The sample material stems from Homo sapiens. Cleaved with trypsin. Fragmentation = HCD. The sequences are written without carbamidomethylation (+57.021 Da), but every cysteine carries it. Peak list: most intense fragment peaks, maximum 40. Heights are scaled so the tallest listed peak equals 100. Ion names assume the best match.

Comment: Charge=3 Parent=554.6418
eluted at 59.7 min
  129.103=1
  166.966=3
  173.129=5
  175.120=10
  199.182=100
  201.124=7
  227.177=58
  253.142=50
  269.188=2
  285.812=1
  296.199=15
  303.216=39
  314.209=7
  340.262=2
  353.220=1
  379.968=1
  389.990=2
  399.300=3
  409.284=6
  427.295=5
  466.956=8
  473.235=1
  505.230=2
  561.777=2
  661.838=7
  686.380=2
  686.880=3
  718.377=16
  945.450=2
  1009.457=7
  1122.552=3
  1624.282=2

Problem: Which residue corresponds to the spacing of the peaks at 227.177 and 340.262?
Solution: That is a gap of 113.085, so it matches leucine or isoleucine (L/I) (residue mass 113.084).

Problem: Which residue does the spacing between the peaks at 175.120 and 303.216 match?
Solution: Taking the difference yields 128.096, in agreement with lysine (K), residue mass 128.095.

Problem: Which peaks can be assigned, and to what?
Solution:
LS-CO internal 173.129
y1 175.120
a2 199.182
LS internal 201.124
b2 227.177
LLS-H2O internal 296.199
y2 303.216
LLS internal 314.209
b3 340.262
a4 399.300
b4-H2O 409.284
b4 427.295
y8-CH4SO++ 473.235
y8++ 505.230
y9++ 561.777
y11++ 661.838
y12-CH4SO++ 686.380
y12-CH4SO++ isotope 686.880
y12++ 718.377
y8 1009.457
y9 1122.552

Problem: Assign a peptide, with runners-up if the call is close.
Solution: LLLSILGM(+15.99)NSWDKR [very strong]